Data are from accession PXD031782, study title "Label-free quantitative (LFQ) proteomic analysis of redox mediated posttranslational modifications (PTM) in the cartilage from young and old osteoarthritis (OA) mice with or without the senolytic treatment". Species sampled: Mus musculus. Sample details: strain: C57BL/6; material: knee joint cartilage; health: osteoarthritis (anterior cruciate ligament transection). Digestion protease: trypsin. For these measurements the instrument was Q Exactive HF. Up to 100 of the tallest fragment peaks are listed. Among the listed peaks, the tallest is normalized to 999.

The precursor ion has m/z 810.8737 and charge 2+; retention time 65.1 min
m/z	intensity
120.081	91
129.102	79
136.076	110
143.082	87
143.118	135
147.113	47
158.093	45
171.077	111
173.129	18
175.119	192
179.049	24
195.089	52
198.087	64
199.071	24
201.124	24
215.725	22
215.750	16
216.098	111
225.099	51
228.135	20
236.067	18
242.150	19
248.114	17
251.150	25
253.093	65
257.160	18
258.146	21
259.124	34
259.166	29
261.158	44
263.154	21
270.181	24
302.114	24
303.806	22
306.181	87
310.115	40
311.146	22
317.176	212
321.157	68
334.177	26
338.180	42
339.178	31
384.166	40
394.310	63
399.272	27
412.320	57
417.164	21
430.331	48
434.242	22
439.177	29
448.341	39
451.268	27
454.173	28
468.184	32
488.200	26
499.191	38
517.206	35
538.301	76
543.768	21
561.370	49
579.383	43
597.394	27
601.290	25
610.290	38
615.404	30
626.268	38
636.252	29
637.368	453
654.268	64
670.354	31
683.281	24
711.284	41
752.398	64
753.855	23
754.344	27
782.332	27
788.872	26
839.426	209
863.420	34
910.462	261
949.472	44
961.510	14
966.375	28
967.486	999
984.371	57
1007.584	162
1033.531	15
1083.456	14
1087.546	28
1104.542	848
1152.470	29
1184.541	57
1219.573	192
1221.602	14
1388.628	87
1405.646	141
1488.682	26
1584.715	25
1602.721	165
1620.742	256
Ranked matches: {"[+57.0215]-GTWDHGASDVSLYR": "90%"}
Modifications: carbamidomethylation on the N-terminus
Chemical formula: C70H101N21O24
Precursor mass error: +0.0 ppm
Intensity explained: 68%
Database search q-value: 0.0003
Taxon: Mus musculus
Order not shown by the fragments: none
Labelled peaks: 136.08 [immonium Y]; 158.09 [y1-NH3]; 173.13 [SL-CO internal]; 175.12 [y1]; 195.09 [HG internal]; 198.09 [b2-H2O]; 201.12 [SL internal]; 216.10 [b2]; 225.10 [DH-CO internal]; 253.09 [DH internal]; 302.11 [WD internal]; 310.12 [DHG internal]; 321.16 [y2-NH3]; 338.18 [y2]; 384.17 [b3-H2O]; 434.24 [y3-NH3]; 451.27 [y3]; 499.19 [b4-H2O]; 517.21 [b4]; 538.30 [y4]; 543.77 [y10-H2O++]; 601.29 [y11-H2O++]; 610.29 [y11++]; 626.27 [a5]; 636.25 [b5-H2O]; 637.37 [y5]; 654.27 [b5]; 711.28 [b6]; 752.40 [y6]; 753.86 [y13++]; 782.33 [b7]; 839.43 [y7]; 910.46 [y8]; 949.47 [y9-H2O]; 966.38 [b9-H2O]; 967.49 [y9]; 984.37 [b9]; 1083.46 [b10]; 1104.54 [y10]; 1152.47 [b11-H2O]; 1219.57 [y11]; 1388.63 [y12-NH3]; 1405.65 [y12]; 1488.68 [y13-H2O]; 1620.74 [precursor]